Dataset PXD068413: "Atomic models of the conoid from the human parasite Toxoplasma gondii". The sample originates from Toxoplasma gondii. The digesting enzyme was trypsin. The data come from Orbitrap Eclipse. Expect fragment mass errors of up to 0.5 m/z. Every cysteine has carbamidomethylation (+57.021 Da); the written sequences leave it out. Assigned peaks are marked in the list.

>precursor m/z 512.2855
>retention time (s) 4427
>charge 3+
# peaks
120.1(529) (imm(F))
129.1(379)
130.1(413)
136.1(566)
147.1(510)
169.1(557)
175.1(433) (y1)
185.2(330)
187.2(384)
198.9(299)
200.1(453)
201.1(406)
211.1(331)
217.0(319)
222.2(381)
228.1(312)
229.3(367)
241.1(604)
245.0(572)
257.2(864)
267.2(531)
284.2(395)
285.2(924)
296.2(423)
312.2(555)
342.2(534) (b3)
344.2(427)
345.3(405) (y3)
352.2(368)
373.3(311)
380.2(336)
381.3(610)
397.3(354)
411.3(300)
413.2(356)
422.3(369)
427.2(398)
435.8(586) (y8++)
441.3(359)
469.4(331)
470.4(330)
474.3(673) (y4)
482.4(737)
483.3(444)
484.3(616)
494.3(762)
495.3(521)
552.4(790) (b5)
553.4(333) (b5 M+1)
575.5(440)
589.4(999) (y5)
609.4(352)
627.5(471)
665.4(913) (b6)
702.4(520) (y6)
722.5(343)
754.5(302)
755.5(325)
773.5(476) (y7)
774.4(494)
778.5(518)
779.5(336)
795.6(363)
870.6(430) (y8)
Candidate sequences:
1. GFHPLIPALDEGIR	confident, 99%
Mass error: +2.8 ppm | Precursor neutral mass: 1533.835 Da | Order not shown by the fragments: G1-H3, P4-L5, G12-I13